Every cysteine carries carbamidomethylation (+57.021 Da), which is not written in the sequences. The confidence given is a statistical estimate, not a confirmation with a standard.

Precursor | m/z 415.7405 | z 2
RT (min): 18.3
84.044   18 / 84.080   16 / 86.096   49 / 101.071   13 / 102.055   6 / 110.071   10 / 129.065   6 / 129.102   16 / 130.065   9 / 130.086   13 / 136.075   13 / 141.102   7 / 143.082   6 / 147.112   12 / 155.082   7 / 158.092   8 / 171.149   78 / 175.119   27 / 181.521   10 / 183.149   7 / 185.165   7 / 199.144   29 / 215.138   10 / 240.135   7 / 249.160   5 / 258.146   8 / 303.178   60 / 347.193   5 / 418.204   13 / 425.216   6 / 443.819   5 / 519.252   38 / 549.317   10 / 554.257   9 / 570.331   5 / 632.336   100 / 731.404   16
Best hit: VVLTDGAR
Match confidence: 99%
Modifications: none
Elemental formula: C35H63N11O12
Theoretical neutral mass: 829.4658 Da
Precursor mass error: +0.8 ppm
Explained intensity: 67%
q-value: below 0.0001
Protein's organism: Toxoplasma gondii
Measured neutral mass: 829.466 Da
Residues the ladder does not order: G6-A7
Fragment ions: y1 at 175.119, y3 at 303.178, y4 at 418.204, y5 at 519.252, y6 at 632.336, y7 at 731.404, b2 at 199.144, y1-NH3 at 158.092, a2 at 171.149, internal GA-CO at 101.071, internal GA at 129.065, internal LT at 215.138, imm L/I at 86.096

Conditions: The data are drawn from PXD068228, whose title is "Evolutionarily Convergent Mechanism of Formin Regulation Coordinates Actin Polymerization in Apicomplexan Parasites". The sample was prepared from Toxoplasma gondii ME49. The sample: strain: ME49; extract: in-gel tryptic digest. The protease used was trypsin. Instrument used: Orbitrap Eclipse.